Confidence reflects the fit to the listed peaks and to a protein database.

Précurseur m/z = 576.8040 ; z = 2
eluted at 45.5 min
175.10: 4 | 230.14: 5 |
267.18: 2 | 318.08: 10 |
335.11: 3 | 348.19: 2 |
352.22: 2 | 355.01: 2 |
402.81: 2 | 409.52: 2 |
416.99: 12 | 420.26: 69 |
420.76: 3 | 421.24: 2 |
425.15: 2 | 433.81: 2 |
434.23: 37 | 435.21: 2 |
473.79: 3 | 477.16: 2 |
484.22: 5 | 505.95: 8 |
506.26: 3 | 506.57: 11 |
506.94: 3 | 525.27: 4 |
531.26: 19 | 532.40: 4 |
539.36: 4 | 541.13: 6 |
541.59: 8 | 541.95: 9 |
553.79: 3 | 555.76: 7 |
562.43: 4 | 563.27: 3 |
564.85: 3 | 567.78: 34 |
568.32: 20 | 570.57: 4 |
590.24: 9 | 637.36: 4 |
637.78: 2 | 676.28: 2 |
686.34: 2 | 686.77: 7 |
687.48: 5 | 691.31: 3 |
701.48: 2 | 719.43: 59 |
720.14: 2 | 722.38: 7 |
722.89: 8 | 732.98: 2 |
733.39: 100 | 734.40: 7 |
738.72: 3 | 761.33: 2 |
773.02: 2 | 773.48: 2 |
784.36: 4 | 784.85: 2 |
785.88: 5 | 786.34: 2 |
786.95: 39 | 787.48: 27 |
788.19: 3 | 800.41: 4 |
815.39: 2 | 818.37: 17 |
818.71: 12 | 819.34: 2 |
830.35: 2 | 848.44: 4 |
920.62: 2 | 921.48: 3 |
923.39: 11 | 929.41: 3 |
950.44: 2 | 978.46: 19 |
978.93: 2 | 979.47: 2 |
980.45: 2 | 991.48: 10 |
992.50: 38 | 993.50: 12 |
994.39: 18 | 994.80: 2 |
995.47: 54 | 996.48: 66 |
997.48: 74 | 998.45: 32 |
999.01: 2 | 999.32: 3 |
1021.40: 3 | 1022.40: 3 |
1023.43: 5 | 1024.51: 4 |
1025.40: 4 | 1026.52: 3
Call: (tmtpro)-DGIEVC(cam)R (0.65); else (tmtpro)-DGLEVC(cam)R (0.30)
The I/L forms fit the peaks equally well.
Measured neutral mass: 1151.593 Da
Ions assigned (top candidate): 175.10 = y1; 318.08 = y2-NH3; 335.11 = y2; 420.26 = b1; 434.23 = y3; 435.21 = y3 isotope; 562.43 = a3; 567.78 = p-H2O++; 590.24 = b3; 676.28 = y5; 719.43 = b4; 733.39 = y6; 734.40 = y6 isotope; 800.41 = b5-H2O; 818.37 = b5; 978.46 = b6

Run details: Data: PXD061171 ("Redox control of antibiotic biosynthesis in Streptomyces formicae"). Origin (species): Streptomyces formicae. The sample: material: whole-cell biomass; medium: SFM agar; time: 5 days growth. Cleavage enzyme: trypsin. The peptide ions were fragmented by CID; the mass spectrometer was Orbitrap Eclipse. Fragment masses are of low resolution, good to about 0.5 m/z.